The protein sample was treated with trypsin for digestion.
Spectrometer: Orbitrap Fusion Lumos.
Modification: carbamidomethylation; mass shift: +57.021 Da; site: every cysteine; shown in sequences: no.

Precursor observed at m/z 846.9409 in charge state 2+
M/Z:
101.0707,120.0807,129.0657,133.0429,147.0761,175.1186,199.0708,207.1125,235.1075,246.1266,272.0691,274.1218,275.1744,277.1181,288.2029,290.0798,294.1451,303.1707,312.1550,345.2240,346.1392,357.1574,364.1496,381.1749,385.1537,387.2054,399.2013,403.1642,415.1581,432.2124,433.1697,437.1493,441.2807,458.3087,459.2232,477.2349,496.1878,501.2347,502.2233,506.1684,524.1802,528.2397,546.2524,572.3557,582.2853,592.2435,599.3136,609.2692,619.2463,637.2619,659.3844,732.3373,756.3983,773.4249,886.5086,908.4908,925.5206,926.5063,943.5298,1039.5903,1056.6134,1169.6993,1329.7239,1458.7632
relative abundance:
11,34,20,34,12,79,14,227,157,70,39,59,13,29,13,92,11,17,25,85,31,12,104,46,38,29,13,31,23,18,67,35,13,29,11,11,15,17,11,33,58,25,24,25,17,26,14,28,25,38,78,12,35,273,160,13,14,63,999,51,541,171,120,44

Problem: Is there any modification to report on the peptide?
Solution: None.

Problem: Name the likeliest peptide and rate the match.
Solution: SFECLLGLNSNIGIR
P(correct): 0.99
Lower-ranked matches: -

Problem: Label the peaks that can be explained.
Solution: 175.1186: y_1, 288.2029: y_2, 345.2240: y_3, 458.3087: y_4, 572.3557: y_5, 659.3844: y_6, 773.4249: y_7, 886.5086: y_8, 943.5298: y_9, 1056.6134: y_10, 1169.6993: y_11, 1329.7239: y_12, 1458.7632: y_13, 235.1075: b_2, 364.1496: b_3, 524.1802: b_4, 637.2619: b_5, 441.2807: y_4-NH3, 756.3983: y_7-NH3, 925.5206: y_9-H2O, 926.5063: y_9-NH3, 1039.5903: y_10-NH3, 346.1392: b_3-H2O, 506.1684: b_4-H2O, 732.3373: b_6-H2O, 207.1125: a_2, 496.1878: a_4, 609.2692: a_5, 246.1266: internal-CL-CO, 272.0691: internal-EC-H2O, 274.1218: internal-CL, 277.1181: internal-FE, 290.0798: internal-EC, 385.1537: internal-ECL-H2O, 387.2054: internal-CLL, 403.1642: internal-ECL, 437.1493: internal-FEC, 120.0807: imm(F), 133.0429: imm(C(cam))

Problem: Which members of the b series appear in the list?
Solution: b2, b3, b4 and b5.